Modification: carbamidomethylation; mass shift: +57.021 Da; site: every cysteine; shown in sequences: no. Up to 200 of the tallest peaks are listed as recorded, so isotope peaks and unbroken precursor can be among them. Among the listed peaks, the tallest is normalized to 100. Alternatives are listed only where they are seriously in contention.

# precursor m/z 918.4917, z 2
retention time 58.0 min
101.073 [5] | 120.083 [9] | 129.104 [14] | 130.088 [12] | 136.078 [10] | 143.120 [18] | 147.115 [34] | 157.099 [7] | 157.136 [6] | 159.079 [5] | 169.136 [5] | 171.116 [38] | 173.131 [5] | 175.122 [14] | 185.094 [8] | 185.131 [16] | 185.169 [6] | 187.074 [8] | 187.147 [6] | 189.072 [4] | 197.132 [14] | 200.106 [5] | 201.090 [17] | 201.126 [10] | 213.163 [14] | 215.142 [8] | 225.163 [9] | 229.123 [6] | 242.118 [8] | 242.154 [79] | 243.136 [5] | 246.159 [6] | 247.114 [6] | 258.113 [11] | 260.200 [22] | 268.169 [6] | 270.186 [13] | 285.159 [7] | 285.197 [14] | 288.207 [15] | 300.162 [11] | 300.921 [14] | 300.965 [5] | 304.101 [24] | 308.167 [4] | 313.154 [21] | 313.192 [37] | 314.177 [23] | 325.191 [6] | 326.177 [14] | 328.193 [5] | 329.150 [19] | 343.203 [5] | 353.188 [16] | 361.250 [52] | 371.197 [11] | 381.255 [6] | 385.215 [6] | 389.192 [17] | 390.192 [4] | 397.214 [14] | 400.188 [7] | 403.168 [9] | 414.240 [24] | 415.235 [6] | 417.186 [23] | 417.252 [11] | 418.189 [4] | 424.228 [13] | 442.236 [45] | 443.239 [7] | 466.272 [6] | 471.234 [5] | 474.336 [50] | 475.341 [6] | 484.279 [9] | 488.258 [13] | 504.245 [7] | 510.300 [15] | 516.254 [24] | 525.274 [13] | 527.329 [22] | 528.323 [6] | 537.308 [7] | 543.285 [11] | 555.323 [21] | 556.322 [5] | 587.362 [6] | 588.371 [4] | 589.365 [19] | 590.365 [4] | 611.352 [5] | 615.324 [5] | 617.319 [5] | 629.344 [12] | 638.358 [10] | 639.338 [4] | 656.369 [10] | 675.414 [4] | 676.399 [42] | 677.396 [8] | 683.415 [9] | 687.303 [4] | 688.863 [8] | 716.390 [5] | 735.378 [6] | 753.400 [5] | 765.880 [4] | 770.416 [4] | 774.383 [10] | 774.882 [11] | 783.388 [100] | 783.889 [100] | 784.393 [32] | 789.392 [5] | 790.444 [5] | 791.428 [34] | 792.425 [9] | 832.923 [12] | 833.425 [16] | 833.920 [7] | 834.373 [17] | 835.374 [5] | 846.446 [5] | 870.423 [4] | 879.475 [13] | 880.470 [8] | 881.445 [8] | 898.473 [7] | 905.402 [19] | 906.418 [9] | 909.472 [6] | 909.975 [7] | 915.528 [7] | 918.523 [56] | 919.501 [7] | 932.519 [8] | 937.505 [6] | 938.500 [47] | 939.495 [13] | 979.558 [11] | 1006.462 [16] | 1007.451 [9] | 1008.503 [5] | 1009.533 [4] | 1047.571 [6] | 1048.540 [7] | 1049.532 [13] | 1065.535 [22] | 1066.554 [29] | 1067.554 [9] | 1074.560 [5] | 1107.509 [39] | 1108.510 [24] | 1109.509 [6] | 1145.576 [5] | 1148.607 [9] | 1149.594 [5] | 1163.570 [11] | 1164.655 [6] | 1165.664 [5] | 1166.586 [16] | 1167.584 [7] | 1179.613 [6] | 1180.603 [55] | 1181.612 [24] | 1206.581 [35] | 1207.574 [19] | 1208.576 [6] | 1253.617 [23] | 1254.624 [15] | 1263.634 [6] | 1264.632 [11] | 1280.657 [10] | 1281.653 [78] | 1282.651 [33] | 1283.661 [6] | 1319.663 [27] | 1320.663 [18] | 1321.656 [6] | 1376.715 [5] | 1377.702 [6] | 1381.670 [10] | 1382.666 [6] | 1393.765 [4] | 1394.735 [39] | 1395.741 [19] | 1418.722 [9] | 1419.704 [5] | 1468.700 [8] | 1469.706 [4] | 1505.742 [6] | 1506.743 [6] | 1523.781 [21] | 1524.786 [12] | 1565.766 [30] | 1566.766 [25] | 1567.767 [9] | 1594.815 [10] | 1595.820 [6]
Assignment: GALAELTNQFDSN[Deamidated]LTIK
Certainty: firm
Could also be: none in contention
Modifications: deamidation on N13
Mass error: +20.5 ppm
Share of listed intensity explained: 44%
Cleavages seen: 14 of 16
Protein: Large ribosomal subunit protein uL6 (rplF, A0A1D2LJB4)
Organism: Brochothrix thermosphacta
Measured neutral mass: 1834.969 Da
Peaks accounted for: 147.12 [y1], 260.20 [y2], 361.25 [y3], 474.34 [y4], 589.37 [y5], 676.40 [y6], 791.43 [y7], 938.50 [y8], 1066.55 [y9], 1180.60 [y10], 1281.65 [y11], 1394.74 [y12], 1523.78 [y13], 1594.82 [y14], 242.15 [b3], 313.19 [b4], 442.24 [b5], 555.32 [b6], 656.37 [b7], 770.42 [b8], 898.47 [b9], 129.10 [y1-H2O], 130.09 [y1-NH3], 1048.54 [y9-H2O], 1049.53 [y9-NH3], 525.27 [y9-NH3^2+], 1163.57 [y10-NH3], 1263.63 [y11-H2O], 1264.63 [y11-NH3], 1376.72 [y12-H2O], 1377.70 [y12-NH3], 688.86 [y12-H2O^2+], 1506.74 [y13-NH3], 789.39 [y14-NH3^2+], 424.23 [b5-H2O], 537.31 [b6-H2O], 638.36 [b7-H2O], 881.45 [b9-NH3], 101.07 [a2], 285.20 [a4], 414.24 [a5], 527.33 [a6], 909.47 [precursor-H2O^2+], 909.98 [precursor-NH3^2+], 157.14 [AL-CO internal], 185.13 [AL internal], 187.15 [LT-CO internal], 197.13 [LT-H2O internal], 201.09 [AE internal], 201.13 [N[Deamidated]L-CO internal], 215.14 [LT internal], 229.12 [N[Deamidated]L internal], 243.14 [EL internal], 314.18 [LAE internal], 385.22 [ALAE internal], 120.08 [imm. F], 443.24 [b5 M+1], 475.34 [y4 M+1], 556.32 [b6 M+1], 590.37 [y5 M+1], 792.43 [y7 M+1], 939.50 [y8 M+1], 1067.55 [y9 M+1], 1181.61 [y10 M+1], 1282.65 [y11 M+1], 1283.66 [y11 M+2], 1395.74 [y12 M+1], 1524.79 [y13 M+1], 1595.82 [y14 M+1]

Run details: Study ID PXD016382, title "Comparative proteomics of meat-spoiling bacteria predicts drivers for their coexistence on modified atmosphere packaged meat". The digestion used trypsin. Which instrument and fragmentation? Q Exactive HF-X and HCD.